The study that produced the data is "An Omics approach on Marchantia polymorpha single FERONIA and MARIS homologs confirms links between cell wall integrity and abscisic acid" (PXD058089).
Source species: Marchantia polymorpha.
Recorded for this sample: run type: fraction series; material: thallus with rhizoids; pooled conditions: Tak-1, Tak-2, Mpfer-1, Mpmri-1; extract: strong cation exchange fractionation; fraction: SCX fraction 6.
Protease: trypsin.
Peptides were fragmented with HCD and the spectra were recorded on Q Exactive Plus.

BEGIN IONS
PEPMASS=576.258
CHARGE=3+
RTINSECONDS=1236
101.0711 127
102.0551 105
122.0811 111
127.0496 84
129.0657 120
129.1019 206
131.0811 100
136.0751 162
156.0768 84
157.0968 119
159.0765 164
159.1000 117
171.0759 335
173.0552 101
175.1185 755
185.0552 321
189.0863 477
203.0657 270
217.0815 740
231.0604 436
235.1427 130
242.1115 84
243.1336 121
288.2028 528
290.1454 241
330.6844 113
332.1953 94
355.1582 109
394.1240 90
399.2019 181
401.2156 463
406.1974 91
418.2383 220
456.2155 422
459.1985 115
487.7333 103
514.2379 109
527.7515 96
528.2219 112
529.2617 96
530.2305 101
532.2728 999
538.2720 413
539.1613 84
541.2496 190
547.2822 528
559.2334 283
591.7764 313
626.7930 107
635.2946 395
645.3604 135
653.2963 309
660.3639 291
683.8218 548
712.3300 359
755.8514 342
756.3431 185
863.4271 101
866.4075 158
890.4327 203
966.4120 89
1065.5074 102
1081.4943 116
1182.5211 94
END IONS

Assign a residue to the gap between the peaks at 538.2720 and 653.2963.
gap=115.0243; residue=aspartate (D); residue mass=115.0269

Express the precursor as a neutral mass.
1725.752 Da, calculated as (m/z − 1.00728) × 3.

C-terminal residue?
R = arginine.

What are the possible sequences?
TDSGPSTSQNVDHPER
Certainty: 99%

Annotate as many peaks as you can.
{"y1 +R": 175.1185, "y3 +PE": 401.2156, "y4 +H": 538.2720, "y5 +D": 653.2963, "y7 +NV": 866.4075, "y9 +SQ": 1081.4943, "y9^2": 541.2496, "y10^2 +T": 591.7764, "y11^2 +S": 635.2946, "y12^2 +P": 683.8218, "y13^2 +G": 712.3300, "y14^2 +S": 755.8514, "b2 +TD": 217.0815, "a2": 189.0863, "int. SGP": 242.1115, "Imm-Q": 101.0711, "Imm-E": 102.0551}

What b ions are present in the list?
b2.

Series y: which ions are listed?
y1, y3, y4, y5, y7, y9, y10, y11, y12, y13 and y14.

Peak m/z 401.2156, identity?
The annotation at m/z 401.2156 is y3, which stands for the last 3 residues (PER), charge 1+.